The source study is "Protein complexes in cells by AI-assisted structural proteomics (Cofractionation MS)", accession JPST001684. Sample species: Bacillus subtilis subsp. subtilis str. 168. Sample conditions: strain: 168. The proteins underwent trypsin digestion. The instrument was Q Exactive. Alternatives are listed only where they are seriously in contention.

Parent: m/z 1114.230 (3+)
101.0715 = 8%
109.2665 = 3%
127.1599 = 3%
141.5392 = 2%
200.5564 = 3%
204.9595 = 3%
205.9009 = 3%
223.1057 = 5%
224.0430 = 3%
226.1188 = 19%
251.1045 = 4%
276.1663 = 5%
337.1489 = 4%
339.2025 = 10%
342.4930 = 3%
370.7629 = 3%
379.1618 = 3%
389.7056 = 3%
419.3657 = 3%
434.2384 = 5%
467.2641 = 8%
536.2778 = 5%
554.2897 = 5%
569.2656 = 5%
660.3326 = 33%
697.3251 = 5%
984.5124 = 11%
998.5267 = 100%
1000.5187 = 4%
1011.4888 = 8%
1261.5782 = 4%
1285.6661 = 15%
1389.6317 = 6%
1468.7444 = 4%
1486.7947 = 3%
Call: unknown
Measured neutral mass: 3339.668 Da